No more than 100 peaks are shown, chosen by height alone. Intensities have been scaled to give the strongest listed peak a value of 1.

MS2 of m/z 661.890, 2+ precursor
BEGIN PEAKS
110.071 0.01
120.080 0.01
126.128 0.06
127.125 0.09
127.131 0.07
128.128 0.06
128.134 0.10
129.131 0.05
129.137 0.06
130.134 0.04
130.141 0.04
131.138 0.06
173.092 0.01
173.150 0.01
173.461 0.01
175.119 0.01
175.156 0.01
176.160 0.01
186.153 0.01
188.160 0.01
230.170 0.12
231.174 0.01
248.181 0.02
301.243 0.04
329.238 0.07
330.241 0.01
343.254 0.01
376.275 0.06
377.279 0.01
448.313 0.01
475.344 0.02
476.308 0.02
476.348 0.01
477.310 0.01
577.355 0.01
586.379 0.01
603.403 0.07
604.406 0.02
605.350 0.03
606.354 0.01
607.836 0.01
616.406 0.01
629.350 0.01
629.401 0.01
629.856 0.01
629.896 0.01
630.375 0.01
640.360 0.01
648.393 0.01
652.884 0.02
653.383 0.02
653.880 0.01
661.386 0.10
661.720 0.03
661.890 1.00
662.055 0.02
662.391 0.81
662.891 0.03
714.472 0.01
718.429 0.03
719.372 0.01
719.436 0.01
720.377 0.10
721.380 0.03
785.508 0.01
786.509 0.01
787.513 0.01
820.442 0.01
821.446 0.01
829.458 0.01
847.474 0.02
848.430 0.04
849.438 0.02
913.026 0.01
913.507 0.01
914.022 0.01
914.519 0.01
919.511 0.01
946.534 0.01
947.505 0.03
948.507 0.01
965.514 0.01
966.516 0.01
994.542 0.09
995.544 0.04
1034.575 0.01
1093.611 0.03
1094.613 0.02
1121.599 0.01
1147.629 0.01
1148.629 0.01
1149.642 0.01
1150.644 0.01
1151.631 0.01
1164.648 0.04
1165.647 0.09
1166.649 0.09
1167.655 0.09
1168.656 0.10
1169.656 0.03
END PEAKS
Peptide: (+229.16)-VFEDQVK(+229.16) 99%
Modifications: a TMT 6/10/11-plex tag on the N-terminus and a TMT 6/10/11-plex tag on K7 | Elemental formula: C55[13C]8H101N11[15N]2O17 | Explained intensity: 79% | Bonds covered: 6 of 6 | Taxon: Homo sapiens | Measured neutral mass: 1321.765 Da
Peak assignments: 120.080 -> immonium F | 126.128 -> reporter | 127.125 -> reporter | 127.131 -> reporter | 128.128 -> reporter | 128.134 -> reporter | 129.131 -> reporter | 129.137 -> reporter | 130.134 -> reporter | 130.141 -> reporter | 131.138 -> reporter | 230.170 -> intact tag | 231.174 -> intact tag M+1 | 301.243 -> a1 | 329.238 -> b1 | 330.241 -> b1 M+1 | 376.275 -> y1 | 377.279 -> y1 M+1 | 448.313 -> a2 | 475.344 -> y2 | 476.308 -> b2 | 476.348 -> y2 M+1 | 477.310 -> b2 M+1 | 577.355 -> a3 | 586.379 -> y3-NH3 | 603.403 -> y3 | 604.406 -> y3 M+1 | 605.350 -> b3 | 606.354 -> b3 M+1 | 652.884 -> precursor-H2O(2+) | 653.383 -> precursor-NH3(2+) | 653.880 -> precursor-NH3(2+) M+1 | 661.890 -> precursor(2+) | 662.391 -> precursor(2+) M+1 | 662.891 -> precursor(2+) M+2 | 718.429 -> y4 | 719.436 -> y4 M+1 | 720.377 -> b4 | 721.380 -> b4 M+1 | 820.442 -> a5 | 821.446 -> a5 M+1 | 829.458 -> y5-H2O | 847.474 -> y5 | 848.430 -> b5 | 849.438 -> b5 M+1 | 919.511 -> a6 | 947.505 -> b6 | 948.507 -> b6 M+1 | 994.542 -> y6 | 995.544 -> y6 M+1

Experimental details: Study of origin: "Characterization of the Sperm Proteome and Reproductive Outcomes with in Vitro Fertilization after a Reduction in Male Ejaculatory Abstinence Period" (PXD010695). The sample was sourced from Homo sapiens. Conditions of this sample: material: sperm from semen; clinical group: normal. The digestion used trypsin. Mass spectrometer: Orbitrap Fusion. Fragmentation method: HCD.